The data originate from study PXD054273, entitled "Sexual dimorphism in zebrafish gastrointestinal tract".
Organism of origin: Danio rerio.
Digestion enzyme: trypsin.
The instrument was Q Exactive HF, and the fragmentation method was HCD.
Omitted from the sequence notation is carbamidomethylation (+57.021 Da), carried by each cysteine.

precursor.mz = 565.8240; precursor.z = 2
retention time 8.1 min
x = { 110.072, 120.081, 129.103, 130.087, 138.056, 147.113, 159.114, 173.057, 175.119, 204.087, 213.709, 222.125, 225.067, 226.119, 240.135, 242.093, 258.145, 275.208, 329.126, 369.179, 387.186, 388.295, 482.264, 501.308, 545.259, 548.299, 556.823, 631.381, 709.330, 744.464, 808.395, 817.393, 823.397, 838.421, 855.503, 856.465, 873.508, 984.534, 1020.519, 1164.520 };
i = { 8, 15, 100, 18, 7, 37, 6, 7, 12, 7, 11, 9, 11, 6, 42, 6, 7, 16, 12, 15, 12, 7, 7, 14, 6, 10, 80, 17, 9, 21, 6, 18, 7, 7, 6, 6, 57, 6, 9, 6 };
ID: EKEINELKK (prob. 0.99)
Mods: none
Monoisotopic mass: 1129.6343 Da
Error: -0.7 ppm
Explained intensity: 72%
Bond coverage: 7 of 8
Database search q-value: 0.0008
Protein match: AIG1-type G domain-containing protein (LOC100330007, A0AB32TGU5)
Protein positions: 1115-1123
Ions assigned:
- y1, 147.113
- y2, 275.208
- y3, 388.295
- y5, 631.381
- y6, 744.464
- y7, 873.508
- y8(2+), 501.308
- b2, 258.145
- b3, 387.186
- b8, 984.534
- y1-18, 129.103
- y1-17, 130.087
- y7-18, 855.503
- y7-17, 856.465
- b2-18, 240.135
- b3-18, 369.179
- b4-18, 482.264
- b7-18, 838.421
- parent-18(2+), 556.823